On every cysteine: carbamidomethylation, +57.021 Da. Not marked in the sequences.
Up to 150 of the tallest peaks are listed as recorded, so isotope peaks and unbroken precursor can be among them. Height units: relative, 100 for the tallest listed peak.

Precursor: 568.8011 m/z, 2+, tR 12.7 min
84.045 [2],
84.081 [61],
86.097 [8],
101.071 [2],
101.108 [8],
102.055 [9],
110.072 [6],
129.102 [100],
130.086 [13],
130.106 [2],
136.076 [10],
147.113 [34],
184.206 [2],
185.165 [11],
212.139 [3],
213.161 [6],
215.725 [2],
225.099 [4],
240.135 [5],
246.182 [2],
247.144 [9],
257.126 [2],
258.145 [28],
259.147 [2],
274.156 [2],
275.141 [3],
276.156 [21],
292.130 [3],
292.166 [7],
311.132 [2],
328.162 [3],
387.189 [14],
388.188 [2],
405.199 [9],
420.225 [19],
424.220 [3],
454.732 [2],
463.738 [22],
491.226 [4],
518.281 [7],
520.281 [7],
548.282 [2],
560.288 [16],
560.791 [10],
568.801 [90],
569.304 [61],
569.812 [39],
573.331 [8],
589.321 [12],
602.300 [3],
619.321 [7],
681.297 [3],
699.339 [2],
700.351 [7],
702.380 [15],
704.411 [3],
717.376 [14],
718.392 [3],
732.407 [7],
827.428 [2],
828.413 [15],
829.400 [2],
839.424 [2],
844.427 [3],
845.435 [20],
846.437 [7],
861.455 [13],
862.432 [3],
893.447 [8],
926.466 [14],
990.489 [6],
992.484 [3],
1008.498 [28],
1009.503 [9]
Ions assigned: 147.113 = y1, 276.156 = y2, 405.199 = y3, 518.281 = y4, 589.321 = y5, 717.376 = y6, 845.435 = y7, 1008.498 = y8, 292.166 = b2, 420.225 = b3, 548.282 = b4, 619.321 = b5, 732.407 = b6, 861.455 = b7, 990.489 = b8, 129.102 = y1-H2O, 130.086 = y1-NH3, 258.145 = y2-H2O, 387.189 = y3-H2O, 700.351 = y6-NH3, 827.428 = y7-H2O, 828.413 = y7-NH3, 274.156 = b2-H2O, 275.141 = b2-NH3, 602.300 = b5-NH3, 844.427 = b7-NH3, 101.108 = a1, 704.411 = a6, 560.288 = precursor-NH3++, 568.801 = precursor++, 257.126 = internal QQ, 292.130 = internal YQ, 328.162 = internal QQA, 491.226 = internal YQQA, 84.045 = E-H2O immonium, 84.081 = K-NH3 immonium, 86.097 = L/I immonium, 101.071 = Q immonium, 102.055 = E immonium, 136.076 = Y immonium, 130.106 = y1-H2O isotope, 259.147 = y2-H2O isotope, 388.188 = y3-H2O isotope, 560.791 = precursor-NH3++ isotope, 569.304 = precursor++ isotope, 846.437 = y7 isotope, 1009.503 = y8 isotope
Best candidate: KYQQAIEEK (very strong, 99%)
Modified residues: none
Monoisotopic mass: 1135.5873 Da
Matched intensity: 79%
Cleavages seen: 8 of 8
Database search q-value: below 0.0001
Order taken from the database: none

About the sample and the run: Source species: Nasonia vitripennis. Proteolysis: trypsin. Analysis was carried out on Q Exactive HF.